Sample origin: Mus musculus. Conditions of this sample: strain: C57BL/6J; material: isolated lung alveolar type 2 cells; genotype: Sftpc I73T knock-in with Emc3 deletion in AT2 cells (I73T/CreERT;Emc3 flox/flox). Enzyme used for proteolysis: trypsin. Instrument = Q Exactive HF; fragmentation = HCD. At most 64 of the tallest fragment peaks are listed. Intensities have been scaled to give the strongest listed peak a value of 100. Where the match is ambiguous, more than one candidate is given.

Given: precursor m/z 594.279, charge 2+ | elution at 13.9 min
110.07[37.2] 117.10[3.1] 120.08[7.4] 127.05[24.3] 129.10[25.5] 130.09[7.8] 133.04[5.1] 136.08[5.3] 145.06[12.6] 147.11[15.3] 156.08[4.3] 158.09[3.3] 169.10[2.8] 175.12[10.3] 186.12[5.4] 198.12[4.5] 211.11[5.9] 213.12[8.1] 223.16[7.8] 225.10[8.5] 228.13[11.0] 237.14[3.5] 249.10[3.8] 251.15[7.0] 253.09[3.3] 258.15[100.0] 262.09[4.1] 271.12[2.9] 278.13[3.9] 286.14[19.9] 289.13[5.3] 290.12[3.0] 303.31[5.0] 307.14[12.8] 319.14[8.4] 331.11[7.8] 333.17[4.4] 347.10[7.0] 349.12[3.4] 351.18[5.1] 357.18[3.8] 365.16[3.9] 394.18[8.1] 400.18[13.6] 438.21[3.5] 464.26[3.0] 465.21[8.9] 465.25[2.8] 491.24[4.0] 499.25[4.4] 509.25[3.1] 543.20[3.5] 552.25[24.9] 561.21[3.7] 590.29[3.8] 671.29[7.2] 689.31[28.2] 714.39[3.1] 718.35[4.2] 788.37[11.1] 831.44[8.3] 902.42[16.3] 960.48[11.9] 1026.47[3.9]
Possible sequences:
- [Carbamidomethyl]-DLNVHSASC[Carbamidomethyl]K (75%)
Neutral mass: 1186.543 Da
What each peak is: {"Imm-H": 110.07, "y1-H2O+": 129.10, "y1-NH3+": 130.09, "Imm-C(cam)": 133.04, "a1+": 145.06, "y1+": 147.11, "int(HS)": 225.10, "int(LN)": 228.13, "int(VH)": 237.14, "a2+": 258.15, "b2+": 286.14, "y2-H2O+": 289.13, "y2-NH3+": 290.12, "y2+": 307.14, "int(NVH)": 351.18, "y3+": 394.18, "b3+": 400.18, "int(NVHS)": 438.21, "int(LNVH)": 464.26, "y4+": 465.21, "b4+": 499.25, "y5+": 552.25, "y6-H2O+": 671.29, "y6+": 689.31, "y7+": 788.37, "y8+": 902.42}